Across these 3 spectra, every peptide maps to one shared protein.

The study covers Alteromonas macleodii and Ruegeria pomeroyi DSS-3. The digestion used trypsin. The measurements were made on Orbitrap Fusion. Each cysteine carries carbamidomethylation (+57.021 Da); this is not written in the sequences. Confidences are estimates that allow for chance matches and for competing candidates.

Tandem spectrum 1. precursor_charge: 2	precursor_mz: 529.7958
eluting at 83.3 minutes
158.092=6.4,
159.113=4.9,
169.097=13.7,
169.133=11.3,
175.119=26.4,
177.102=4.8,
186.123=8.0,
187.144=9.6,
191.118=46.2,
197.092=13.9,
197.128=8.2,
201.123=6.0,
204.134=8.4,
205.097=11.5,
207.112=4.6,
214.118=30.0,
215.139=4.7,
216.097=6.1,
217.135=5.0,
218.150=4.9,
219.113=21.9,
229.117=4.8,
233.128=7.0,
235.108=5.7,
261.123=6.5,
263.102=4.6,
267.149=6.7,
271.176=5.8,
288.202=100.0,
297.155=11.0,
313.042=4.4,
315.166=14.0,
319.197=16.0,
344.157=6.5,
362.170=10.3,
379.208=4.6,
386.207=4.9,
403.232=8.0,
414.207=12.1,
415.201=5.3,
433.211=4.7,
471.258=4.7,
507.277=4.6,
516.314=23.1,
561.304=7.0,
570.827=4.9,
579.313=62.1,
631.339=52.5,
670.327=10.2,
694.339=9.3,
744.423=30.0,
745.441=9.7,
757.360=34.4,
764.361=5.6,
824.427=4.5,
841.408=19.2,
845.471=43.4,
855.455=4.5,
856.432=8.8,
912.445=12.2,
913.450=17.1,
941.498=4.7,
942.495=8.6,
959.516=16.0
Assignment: VNTLDLDLR
Confidence in the match: very high
Fragment annotation:
| m/z | ion |
|---|---|
| 158.09 | y(1)-NH3 |
| 175.12 | y(1) |
| 186.12 | a(2) |
| 187.14 | int(TL-CO) |
| 197.09 | b(2)-NH3 |
| 197.13 | int(TL-H2O) |
| 201.12 | int(LD-CO) |
| 214.12 | b(2) |
| 215.14 | int(TL) |
| 216.10 | int(NT) |
| 229.12 | int(LD) |
| 271.18 | y(2)-NH3 |
| 288.20 | y(2) |
| 297.16 | b(3)-H2O |
| 315.17 | b(3) |
| 386.21 | y(3)-NH3 |
| 403.23 | y(3) |
| 471.26 | y(8)-H2O++ |
| 516.31 | y(4) |
| 631.34 | y(5) |
| 744.42 | y(6) |
| 845.47 | y(7) |
| 941.50 | y(8)-H2O |
| 942.50 | y(8)-NH3 |
| 959.52 | y(8) |
Likely also present: FGVSYQGFR [z=2] - b(2) 205.10, y(3) 379.21, y(5) 670.33, y(6) 757.36, y(7) 856.43, y(8) 913.45

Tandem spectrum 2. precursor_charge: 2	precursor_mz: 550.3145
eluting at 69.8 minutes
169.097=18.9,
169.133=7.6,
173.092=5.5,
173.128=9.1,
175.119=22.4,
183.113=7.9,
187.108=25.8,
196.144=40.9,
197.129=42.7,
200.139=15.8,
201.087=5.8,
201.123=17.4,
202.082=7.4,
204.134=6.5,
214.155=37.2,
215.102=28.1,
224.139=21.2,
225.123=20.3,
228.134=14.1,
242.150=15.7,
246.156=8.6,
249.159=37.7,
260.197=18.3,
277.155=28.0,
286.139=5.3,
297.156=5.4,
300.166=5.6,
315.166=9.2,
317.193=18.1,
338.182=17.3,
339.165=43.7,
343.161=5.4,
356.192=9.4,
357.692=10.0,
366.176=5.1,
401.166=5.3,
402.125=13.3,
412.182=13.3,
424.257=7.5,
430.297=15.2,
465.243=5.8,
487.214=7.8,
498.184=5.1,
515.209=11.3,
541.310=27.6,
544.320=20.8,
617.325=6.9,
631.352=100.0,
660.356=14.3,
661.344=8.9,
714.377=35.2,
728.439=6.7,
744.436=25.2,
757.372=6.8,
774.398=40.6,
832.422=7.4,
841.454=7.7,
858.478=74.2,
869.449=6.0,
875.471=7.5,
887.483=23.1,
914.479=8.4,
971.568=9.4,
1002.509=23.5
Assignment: QLNISNIAAR
Confidence in the match: very high
Fragment annotation:
| m/z | ion |
|---|---|
| 173.13 | int(IS-CO) |
| 175.12 | y(1) |
| 183.11 | int(IS-H2O) |
| 200.14 | int(LN-CO) |
| 201.12 | int(IS) |
| 202.08 | int(SN) |
| 214.16 | a(2) |
| 224.14 | b(2)-H2O |
| 225.12 | b(2)-NH3 |
| 228.13 | int(LN) |
| 242.15 | b(2) |
| 246.16 | y(2) |
| 297.16 | int(NIS-H2O) |
| 300.17 | y(3)-NH3 |
| 315.17 | int(NIS) |
| 317.19 | y(3) |
| 338.18 | b(3)-H2O |
| 339.17 | b(3)-NH3 |
| 356.19 | b(3) |
| 541.31 | precursor-H2O++ |
| 544.32 | y(5) |
| 631.35 | y(6) |
| 744.44 | y(7) |
| 841.45 | y(8)-NH3 |
| 858.48 | y(8) |
| 971.57 | y(9) |
Likely also present: VDINDDGIIK [z=2] - b(2) 215.10, y(2) 260.20, y(6) 660.36, y(7) 774.40, y(8) 887.48, y(9) 1002.51

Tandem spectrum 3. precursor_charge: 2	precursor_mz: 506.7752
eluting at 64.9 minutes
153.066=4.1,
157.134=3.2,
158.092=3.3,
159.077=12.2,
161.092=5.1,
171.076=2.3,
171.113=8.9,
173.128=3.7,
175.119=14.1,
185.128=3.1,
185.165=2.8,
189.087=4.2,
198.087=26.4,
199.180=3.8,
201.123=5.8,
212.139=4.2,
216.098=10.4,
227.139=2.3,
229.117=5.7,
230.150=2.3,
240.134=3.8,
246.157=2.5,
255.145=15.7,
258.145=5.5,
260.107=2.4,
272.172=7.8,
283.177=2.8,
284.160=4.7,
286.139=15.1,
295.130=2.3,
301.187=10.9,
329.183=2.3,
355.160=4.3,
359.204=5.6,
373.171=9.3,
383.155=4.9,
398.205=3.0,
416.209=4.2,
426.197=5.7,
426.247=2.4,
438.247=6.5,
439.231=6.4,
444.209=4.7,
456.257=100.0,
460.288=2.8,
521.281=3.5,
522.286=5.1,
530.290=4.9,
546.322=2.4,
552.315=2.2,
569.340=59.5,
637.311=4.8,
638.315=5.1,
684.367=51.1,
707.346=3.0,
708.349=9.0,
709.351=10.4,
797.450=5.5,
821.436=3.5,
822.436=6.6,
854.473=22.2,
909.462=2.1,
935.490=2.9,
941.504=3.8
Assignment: ASGLDLPSPR
Confidence in the match: very high
Fragment annotation:
| m/z | ion |
|---|---|
| 158.09 | y(1)-NH3 |
| 159.08 | b(2) |
| 171.11 | int(GL) |
| 175.12 | y(1) |
| 198.09 | b(3)-H2O |
| 201.12 | int(LD-CO) |
| 216.10 | b(3) |
| 229.12 | int(LD) |
| 240.13 | int(SGL-H2O) |
| 255.15 | y(2)-NH3 |
| 258.15 | int(SGL) |
| 272.17 | y(2) |
| 286.14 | int(GLD) |
| 301.19 | a(4) |
| 329.18 | b(4) |
| 359.20 | y(3) |
| 373.17 | int(SGLD) |
| 426.20 | b(5)-H2O |
| 438.25 | y(4)-H2O |
| 439.23 | y(4)-NH3 |
| 444.21 | b(5) |
| 456.26 | y(4) |
| 552.32 | y(5)-NH3 |
| 569.34 | y(5) |
| 684.37 | y(6) |
| 797.45 | y(7) |
| 854.47 | y(8) |
| 941.50 | y(9) |

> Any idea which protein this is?
ATPase MipZ (SPO0689, Q5LVL1, Ruegeria pomeroyi).

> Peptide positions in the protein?
VNTLDLDLR (34-42), ASGLDLPSPR (59-68), QLNISNIAAR (241-250).

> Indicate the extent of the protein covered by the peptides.
The covered part amounts to 29 of 269 residues (11%).